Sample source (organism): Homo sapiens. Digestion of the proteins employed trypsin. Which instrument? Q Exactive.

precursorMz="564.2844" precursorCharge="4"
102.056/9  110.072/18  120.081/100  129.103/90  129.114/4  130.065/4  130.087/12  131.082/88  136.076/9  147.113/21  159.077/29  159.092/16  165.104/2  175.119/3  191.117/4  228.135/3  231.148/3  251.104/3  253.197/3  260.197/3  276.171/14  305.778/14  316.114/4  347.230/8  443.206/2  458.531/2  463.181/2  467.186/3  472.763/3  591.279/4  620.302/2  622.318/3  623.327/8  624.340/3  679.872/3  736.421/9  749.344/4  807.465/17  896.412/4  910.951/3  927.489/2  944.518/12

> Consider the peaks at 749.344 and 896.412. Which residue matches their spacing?
Taking the difference yields 147.068, in agreement with phenylalanine (F), residue mass 147.068.

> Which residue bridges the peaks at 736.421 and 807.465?
For a gap of 71.044, the match is alanine (A), with residue mass 71.037.

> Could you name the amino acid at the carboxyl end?
Lysine, symbol K.

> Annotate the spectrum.
147.113: y1 +K | 260.197: y2 +I | 347.230: y3 +S | 736.421: y6 +LFE | 807.465: y7 +A | 944.518: y8 +H | 472.763: y8++ | 623.327: y10++ +N(+0.98)W | 679.872: y11++ +L | 910.951: y15++ | 159.077: b2 +SA | 620.302: b6 | 749.344: b7 +E | 896.412: b8 +F | 129.103: y1-H2O | 130.087: y1-NH3 | 927.489: y8-NH3 | 131.082: a2 | 276.171: internal-FK | 316.114: internal-ADE | 463.181: internal-ADEF | 102.056: immonium E | 110.072: immonium H | 120.081: immonium F | 159.092: immonium W

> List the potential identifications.
1) SAFKADEFLN(+0.98)WHALFESIK (confidence 95%)

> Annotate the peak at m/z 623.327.
You are looking at y10++ at m/z 623.327, which corresponds to the last 10 residues (NWHALFESIK), charge 2+.

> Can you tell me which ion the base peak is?
m/z 120.081 is due to immonium F, that is, the immonium ion of phenylalanine.

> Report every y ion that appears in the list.
y1, y2, y3, y6, y7, y8, y10, y11 and y15.